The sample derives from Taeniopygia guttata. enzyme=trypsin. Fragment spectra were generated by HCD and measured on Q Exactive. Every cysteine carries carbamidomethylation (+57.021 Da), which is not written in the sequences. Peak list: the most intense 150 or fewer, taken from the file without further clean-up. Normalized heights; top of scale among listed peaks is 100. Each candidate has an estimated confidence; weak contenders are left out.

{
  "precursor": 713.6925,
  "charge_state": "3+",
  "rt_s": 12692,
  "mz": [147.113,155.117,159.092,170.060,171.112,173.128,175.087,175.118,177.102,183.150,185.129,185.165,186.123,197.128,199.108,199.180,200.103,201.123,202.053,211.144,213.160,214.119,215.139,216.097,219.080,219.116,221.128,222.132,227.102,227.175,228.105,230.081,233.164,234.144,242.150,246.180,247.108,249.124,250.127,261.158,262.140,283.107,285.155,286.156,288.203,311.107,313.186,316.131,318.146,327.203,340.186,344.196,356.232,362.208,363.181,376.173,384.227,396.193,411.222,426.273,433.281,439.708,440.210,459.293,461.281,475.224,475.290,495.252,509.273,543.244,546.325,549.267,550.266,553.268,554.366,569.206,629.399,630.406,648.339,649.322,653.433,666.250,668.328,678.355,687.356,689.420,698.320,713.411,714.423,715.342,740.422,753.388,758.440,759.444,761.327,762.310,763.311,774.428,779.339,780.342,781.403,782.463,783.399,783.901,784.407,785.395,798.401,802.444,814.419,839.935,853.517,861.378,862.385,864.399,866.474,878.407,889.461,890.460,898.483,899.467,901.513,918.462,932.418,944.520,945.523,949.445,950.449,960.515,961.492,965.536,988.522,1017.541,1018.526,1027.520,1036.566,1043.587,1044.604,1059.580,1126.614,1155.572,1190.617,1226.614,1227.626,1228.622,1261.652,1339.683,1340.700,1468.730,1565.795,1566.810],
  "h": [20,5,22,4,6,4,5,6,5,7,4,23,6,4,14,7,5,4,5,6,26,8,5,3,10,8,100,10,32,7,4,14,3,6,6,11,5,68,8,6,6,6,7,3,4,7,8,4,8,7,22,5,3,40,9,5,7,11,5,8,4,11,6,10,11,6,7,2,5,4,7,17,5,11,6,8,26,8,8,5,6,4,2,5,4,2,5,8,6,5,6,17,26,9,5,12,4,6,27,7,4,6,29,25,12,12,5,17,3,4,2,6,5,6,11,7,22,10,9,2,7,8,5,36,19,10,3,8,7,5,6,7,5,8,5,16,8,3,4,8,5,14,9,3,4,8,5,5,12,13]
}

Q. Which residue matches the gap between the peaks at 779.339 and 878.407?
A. The difference is 99.068, which corresponds to valine (V), residue mass 99.068.

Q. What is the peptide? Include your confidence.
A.
1) YM(+15.99)NSGPIVAM(+15.99)VWEGLNVVK, high, 99%

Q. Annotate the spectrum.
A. 944.520 y8, 779.339 b7, 758.440 y7, 629.399 y6, 159.092 Imm-W, 147.113 y1, 945.523 y8 isotope, 1043.587 y9, 762.310 b7-NH3, 246.180 y2, 459.293 y4, 949.445 b9, 759.444 y7 isotope, 426.273 int. LNVV, 569.206 b5, 313.186 int. NVV, 630.406 y6 isotope, 318.146 int. VAM(+15.99), 878.407 b8, 327.203 int. LNV, 384.227 int. GLNV, 311.107 b2, 285.155 int. GLN, 780.342 b7 isotope, 861.378 b8-NH3, 247.108 b2-CH4SO, 761.327 b7-H2O, 932.418 b9-NH3, 1190.617 y10, 862.385 b8-NH3 isotope, 715.342 b7-CH4SO, 1261.652 y11, 763.311 b7-NH3 isotope, 666.250 b6, 173.128 y3²⁺, 950.449 b9 isotope
Apparently also in the isolation window: KVAAALVEAANNVDDLAGALSK [z=3] - 234.144 y2, 475.290 y5, 546.325 y6, 554.366 b6, 653.433 b7, 853.517 b9, 889.461 y9